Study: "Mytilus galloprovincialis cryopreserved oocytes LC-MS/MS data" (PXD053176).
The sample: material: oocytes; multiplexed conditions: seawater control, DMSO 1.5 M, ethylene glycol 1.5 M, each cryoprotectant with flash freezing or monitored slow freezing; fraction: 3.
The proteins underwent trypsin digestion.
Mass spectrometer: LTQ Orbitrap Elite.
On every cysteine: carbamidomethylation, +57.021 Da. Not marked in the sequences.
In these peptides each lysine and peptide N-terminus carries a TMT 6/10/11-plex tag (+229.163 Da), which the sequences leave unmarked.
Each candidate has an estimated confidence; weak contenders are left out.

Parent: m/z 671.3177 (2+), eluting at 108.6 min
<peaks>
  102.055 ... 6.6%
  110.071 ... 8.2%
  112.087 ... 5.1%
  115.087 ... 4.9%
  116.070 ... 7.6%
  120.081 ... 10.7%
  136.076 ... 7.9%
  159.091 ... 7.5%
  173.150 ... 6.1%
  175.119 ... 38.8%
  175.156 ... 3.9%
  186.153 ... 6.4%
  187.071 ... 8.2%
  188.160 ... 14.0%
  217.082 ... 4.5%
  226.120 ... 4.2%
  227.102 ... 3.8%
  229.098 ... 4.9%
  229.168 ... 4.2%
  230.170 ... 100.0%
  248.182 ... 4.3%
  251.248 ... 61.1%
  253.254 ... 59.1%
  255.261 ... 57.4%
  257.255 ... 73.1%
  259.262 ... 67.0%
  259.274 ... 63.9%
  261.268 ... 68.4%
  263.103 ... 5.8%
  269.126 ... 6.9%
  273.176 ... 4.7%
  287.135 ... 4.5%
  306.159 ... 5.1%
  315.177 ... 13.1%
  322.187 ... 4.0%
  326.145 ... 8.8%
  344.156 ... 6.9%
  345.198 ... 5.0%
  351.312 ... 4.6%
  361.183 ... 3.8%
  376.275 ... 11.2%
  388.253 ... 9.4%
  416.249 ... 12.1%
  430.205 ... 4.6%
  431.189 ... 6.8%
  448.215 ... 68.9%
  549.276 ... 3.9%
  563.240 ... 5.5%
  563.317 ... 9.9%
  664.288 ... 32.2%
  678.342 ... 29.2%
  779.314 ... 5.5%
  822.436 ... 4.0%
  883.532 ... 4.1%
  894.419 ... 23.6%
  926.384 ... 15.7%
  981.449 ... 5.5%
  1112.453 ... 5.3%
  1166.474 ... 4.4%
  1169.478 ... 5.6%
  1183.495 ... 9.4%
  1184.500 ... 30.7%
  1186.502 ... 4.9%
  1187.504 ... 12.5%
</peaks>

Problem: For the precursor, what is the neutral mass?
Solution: Result 1340.621 Da; calc: (m/z − 1.00728) × 2.

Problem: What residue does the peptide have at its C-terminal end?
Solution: Arginine, R.

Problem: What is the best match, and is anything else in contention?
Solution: WFDTDSGER, probability 99%

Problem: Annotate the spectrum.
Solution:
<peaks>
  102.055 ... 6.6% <immonium E>
  110.071 ... 8.2% <?>
  112.087 ... 5.1% <immonium R-NH3>
  115.087 ... 4.9% <?>
  116.070 ... 7.6% <?>
  120.081 ... 10.7% <immonium F>
  136.076 ... 7.9% <?>
  159.091 ... 7.5% <immonium W>
  173.150 ... 6.1% <?>
  175.119 ... 38.8% <y(1)>
  175.156 ... 3.9% <?>
  186.153 ... 6.4% <?>
  187.071 ... 8.2% <?>
  188.160 ... 14.0% <?>
  217.082 ... 4.5% <?>
  226.120 ... 4.2% <?>
  227.102 ... 3.8% <?>
  229.098 ... 4.9% <?>
  229.168 ... 4.2% <?>
  230.170 ... 100.0% <cleaved tag>
  248.182 ... 4.3% <?>
  251.248 ... 61.1% <?>
  253.254 ... 59.1% <?>
  255.261 ... 57.4% <?>
  257.255 ... 73.1% <?>
  259.262 ... 67.0% <?>
  259.274 ... 63.9% <?>
  261.268 ... 68.4% <?>
  263.103 ... 5.8% <?>
  269.126 ... 6.9% <?>
  273.176 ... 4.7% <?>
  287.135 ... 4.5% <y(2)-NH3>
  306.159 ... 5.1% <?>
  315.177 ... 13.1% <?>
  322.187 ... 4.0% <?>
  326.145 ... 8.8% <?>
  344.156 ... 6.9% <y(3)-NH3>
  345.198 ... 5.0% <?>
  351.312 ... 4.6% <?>
  361.183 ... 3.8% <y(3)>
  376.275 ... 11.2% <?>
  388.253 ... 9.4% <a(1)>
  416.249 ... 12.1% <b(1)>
  430.205 ... 4.6% <y(4)-H2O>
  431.189 ... 6.8% <y(4)-NH3>
  448.215 ... 68.9% <y(4)>
  549.276 ... 3.9% <?>
  563.240 ... 5.5% <y(5)>
  563.317 ... 9.9% <b(2)>
  664.288 ... 32.2% <y(6)>
  678.342 ... 29.2% <b(3)>
  779.314 ... 5.5% <y(7)>
  822.436 ... 4.0% <?>
  883.532 ... 4.1% <?>
  894.419 ... 23.6% <b(5)>
  926.384 ... 15.7% <y(8)>
  981.449 ... 5.5% <b(6)>
  1112.453 ... 5.3% <?>
  1166.474 ... 4.4% <?>
  1169.478 ... 5.6% <?>
  1183.495 ... 9.4% <?>
  1184.500 ... 30.7% <?>
  1186.502 ... 4.9% <?>
  1187.504 ... 12.5% <?>
</peaks>

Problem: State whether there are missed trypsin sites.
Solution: Count: 0.

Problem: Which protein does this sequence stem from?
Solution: WxxW domain-containing protein (MGAL_10B085365, A0A8B6DH30), residues 36 to 44.

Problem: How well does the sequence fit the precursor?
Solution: From the calculated m/z, 671.3173, an error of +0.6 ppm follows.

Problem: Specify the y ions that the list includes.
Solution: y1, y3, y4, y5, y6, y7 and y8.